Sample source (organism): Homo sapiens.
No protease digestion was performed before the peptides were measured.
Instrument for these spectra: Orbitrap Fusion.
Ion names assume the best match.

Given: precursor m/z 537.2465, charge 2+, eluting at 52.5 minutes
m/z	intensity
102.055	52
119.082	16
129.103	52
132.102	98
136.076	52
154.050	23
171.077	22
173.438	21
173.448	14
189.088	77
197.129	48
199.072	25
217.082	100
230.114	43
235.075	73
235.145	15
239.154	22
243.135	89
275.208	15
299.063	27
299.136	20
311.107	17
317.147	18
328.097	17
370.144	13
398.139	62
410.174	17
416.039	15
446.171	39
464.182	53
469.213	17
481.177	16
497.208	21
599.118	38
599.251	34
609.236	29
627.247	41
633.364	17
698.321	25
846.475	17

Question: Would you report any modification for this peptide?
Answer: Yes, it bears oxidation on M4.

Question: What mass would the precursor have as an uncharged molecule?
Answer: 1072.478 Da, which is the difference m/z − 1.00728 multiplied by 2.

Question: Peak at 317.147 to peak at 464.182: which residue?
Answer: Gap 147.035: methionine (M) with oxidation, residue mass 147.035.

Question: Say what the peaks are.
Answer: E immonium at 102.055 | y1 at 132.102 | Y immonium at 136.076 | b2 at 230.114 | y2-H2O at 243.135 | b3-H2O at 299.136 | b3 at 317.147 | internal-SM[+15.9949]Y at 398.139 | internal-M[+15.9949]YV at 410.174 | b4-H2O at 446.171 | b4 at 464.182 | internal-SM[+15.9949]YV at 497.208 | a5 at 599.251 | b5-H2O at 609.236 | b5 at 627.247

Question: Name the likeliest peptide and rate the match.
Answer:
  TQSM[+15.9949]YVSEL (confidence 99%)